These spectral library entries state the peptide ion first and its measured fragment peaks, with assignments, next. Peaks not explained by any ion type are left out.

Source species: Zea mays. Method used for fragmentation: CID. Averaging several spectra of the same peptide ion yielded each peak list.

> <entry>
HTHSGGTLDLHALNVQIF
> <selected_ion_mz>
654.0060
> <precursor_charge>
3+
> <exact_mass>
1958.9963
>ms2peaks
1020.478:65 "b10 iso1"
1019.480:56 "b10"
906.400:78 "b9"
897.952:166 "b17(2+)"
841.415:999 "b16(2+)"
832.909:127 "b16-NH3(2+)"
832.401:72 "b16-H2O(2+)"
777.385:580 "b15(2+)"
768.875:45 "b15-NH3(2+)"
727.850:579 "b14(2+)"
718.846:157 "b14-H2O(2+)"
670.829:147 "b13(2+)"
661.824:36 "b13-H2O(2+)"
614.793:139 "b12(2+) iso1"
614.292:99 "b12(2+)"
569.762:38 "b11-H2O(2+)"
463.197:38 "b4"
453.700:47 "b9(2+)"
279.167:73 "y2"
Posterior probability: 99%

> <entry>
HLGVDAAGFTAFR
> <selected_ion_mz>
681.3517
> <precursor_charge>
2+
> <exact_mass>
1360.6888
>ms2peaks
1225.624:198 "y12 iso1"
1224.626:177 "y12"
1111.536:999 "y11"
1054.519:112 "y10"
955.451:571 "y9"
840.427:409 "y8"
770.405:126 "y7 iso1"
769.391:195 "y7"
698.352:189 "y6"
672.337:268 "prec-H2O(2+)"
664.331:77 "b7"
522.260:180 "b5"
476.229:71 "b10-H2O(2+)"
407.234:131 "b4"
308.165:104 "b3"
290.156:62 "b3-H2O"
251.147:341 "b2"
223.149:276 "a2"
Posterior probability: 99%

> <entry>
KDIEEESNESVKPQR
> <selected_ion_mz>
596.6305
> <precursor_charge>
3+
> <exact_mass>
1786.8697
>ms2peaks
1431.663:126 "y12"
1302.603:90 "y11"
1173.580:132 "y10"
1161.490:117 "b10"
1074.458:113 "b9"
1044.512:135 "y9"
945.406:256 "b8"
843.459:153 "y7"
830.384:999 "y14(2+)"
822.375:113 "y14-NH3(2+) iso1"
821.885:264 "y14-NH3(2+)"
813.353:207 "b7-H2O"
772.872:422 "y13(2+)"
764.352:154 "y13-NH3(2+)"
744.327:206 "b6"
716.328:359 "y12(2+)"
714.418:403 "y6"
707.819:137 "y12-NH3(2+)"
652.303:194 "y11(2+) iso1"
651.811:411 "y11(2+)"
642.808:120 "y11-H2O(2+)"
627.384:482 "y5"
615.289:259 "b5"
590.950:434 "prec-NH3(3+)"
590.623:198 "prec-H2O(3+)"
587.291:227 "y10(2+)"
528.321:578 "y4"
522.771:237 "y9(2+)"
487.196:93 "internal DIEE"
486.254:185 "b4"
400.223:846 "y3"
383.197:124 "y3-NH3"
357.716:121 "y6(2+)"
Posterior probability: 99%